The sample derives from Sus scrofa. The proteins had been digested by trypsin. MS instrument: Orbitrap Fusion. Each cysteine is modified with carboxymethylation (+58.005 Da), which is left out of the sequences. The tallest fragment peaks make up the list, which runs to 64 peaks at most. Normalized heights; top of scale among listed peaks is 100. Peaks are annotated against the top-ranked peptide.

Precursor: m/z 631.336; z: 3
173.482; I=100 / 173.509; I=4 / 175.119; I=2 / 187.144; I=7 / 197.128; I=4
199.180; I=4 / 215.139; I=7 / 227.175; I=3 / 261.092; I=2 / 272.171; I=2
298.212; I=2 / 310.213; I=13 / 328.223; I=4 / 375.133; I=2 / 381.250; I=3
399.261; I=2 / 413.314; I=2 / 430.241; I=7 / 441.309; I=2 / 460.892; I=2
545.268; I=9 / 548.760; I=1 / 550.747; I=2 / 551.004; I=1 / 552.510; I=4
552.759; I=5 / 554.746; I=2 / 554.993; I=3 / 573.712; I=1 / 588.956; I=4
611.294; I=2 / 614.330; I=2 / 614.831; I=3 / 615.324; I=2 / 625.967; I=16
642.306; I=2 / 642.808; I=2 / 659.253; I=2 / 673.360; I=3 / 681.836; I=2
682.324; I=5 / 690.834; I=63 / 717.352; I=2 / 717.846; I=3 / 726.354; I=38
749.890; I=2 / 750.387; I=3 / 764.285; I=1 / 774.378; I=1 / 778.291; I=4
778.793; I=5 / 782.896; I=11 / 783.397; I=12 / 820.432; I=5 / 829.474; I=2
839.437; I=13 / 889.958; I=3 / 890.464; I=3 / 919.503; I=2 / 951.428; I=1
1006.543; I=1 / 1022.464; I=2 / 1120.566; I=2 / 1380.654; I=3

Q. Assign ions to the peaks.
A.
y1+	175.12
a2+	187.14
b2-H2O+	197.13
int LL-CO	199.18
b2+	215.14
int LL	227.18
int PM[Dioxidation]	261.09
y2+	272.17
int LLA	298.21
b3-H2O+	310.21
b3+	328.22
int PM[Dioxidation]N	375.13
int TLLA	399.26
a4+	413.31
y4+	430.24
b4+	441.31
y5+	545.27
y11++	642.31
y11++ 13C	642.81
y6+	673.36
y12-H2O++	681.84
y12-NH3++	682.32
y12++	690.83
y13-H2O++	717.35
y13-NH3++	717.85
y13++	726.35
y14-NH3++	774.38
y14++	782.90
y14++ 13C	783.40
y7+	820.43
y15++	839.44
y16++	889.96
y16++ 13C	890.46
y8+	919.50
y9+	1006.54
y10+	1120.57
y12+	1380.65

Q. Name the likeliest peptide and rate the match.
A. LTLLAPM[Dioxidation]NSVFKDGTPR
Confidence in the match: fairly high

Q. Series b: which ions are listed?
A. b2, b3 and b4.

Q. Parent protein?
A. Transforming growth factor-beta-induced protein ig-h3 (TGFBI, O11780), residues 410 to 426 (not unique: other genes encoding it, 11).

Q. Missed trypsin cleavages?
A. Missed cleavages: 1; C-terminal to K12.

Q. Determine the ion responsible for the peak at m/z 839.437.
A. At m/z 839.437 the ion is y15++, which denotes the last 15 residues (LLAPMNSVFKDGTPR), charge 2+.